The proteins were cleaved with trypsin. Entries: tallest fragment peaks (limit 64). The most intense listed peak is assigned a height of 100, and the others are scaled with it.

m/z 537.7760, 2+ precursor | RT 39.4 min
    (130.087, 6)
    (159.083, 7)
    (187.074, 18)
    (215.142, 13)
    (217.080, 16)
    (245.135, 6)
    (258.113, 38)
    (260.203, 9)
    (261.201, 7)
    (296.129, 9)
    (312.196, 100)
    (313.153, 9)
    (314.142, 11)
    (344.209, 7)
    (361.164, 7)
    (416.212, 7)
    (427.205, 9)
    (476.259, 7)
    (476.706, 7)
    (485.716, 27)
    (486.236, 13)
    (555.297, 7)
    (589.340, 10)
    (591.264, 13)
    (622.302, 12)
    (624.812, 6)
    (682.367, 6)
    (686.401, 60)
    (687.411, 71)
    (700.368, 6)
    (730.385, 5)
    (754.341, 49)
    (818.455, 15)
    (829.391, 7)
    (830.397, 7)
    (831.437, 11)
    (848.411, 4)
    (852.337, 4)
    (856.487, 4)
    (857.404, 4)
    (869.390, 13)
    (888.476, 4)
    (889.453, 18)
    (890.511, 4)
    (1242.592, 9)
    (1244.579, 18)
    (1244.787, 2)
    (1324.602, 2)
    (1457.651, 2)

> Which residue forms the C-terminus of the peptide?
Leucine or isoleucine, i.e. L/I.

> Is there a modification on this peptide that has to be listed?
Nope.

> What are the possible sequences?
1. GEAMPSELKL, probability 99%

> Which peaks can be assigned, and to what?
686.401 → y(6)
258.113 → b(3)
187.074 → b(2)
589.340 → y(5)
260.203 → y(2)
888.476 → y(8)

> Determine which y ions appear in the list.
y2, y5, y6 and y8.

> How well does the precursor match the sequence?
Error in ppm: -4.9 (calculated m/z 537.7786).

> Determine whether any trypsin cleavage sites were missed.
1 altogether: after K9.

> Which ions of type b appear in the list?
b2 and b3.